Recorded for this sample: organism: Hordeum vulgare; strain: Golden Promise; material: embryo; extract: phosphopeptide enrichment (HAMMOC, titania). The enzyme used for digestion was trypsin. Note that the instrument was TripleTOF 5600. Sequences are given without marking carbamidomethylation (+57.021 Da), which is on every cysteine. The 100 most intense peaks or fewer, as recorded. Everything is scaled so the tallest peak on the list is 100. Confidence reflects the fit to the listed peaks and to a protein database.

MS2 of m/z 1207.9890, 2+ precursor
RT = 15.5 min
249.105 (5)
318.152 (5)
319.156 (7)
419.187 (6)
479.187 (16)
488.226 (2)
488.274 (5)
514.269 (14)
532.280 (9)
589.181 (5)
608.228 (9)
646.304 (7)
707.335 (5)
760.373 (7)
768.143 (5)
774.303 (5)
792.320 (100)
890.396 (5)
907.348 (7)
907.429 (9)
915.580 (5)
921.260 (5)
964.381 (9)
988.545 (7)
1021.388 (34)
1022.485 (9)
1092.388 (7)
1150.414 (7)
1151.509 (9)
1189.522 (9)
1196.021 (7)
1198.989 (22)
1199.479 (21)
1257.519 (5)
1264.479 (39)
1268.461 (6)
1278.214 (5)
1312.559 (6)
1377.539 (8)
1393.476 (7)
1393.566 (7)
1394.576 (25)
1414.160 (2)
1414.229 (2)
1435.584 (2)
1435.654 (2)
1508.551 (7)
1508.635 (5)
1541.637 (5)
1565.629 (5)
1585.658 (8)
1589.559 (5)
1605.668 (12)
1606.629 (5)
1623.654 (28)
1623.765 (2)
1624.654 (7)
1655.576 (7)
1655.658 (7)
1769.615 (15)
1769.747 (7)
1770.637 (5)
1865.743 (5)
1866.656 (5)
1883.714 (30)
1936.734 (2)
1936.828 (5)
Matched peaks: b3 (318.152); y3 (319.156); y4 (479.187); b5-H2O (514.269); b5 (532.280); y5 (608.228); b7 (760.373); y7-H2O (774.303); y7 (792.320); b8-NH3 (890.396); y8 (907.348); b8 (907.429); y9 (964.381); y10 (1021.388); y11 (1150.414); b10 (1151.509); prec-H2O++ (1198.989); y13 (1264.479); b13-NH3 (1377.539); b13 (1394.576); y15 (1508.551); b15 (1508.635); b16-H2O (1605.668); b16-NH3 (1606.629); b16 (1623.654); b16 isotope (1624.654); y18-NH3 (1866.656); y18 (1883.714)
Plausible peptides:
- AVM[Oxidation]TLNNFDEGGEGGDPSECDGK - confident, 99%
Modifications: oxidation on M3 | Calculated monoisotopic mass: 2413.9638 Da | Intensity explained: 66% | Cleavages seen: 13 of 22 | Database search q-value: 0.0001 | Order not shown by the fragments: A1-M3, T4-L5, D9-E10, P17-S18, D21-K23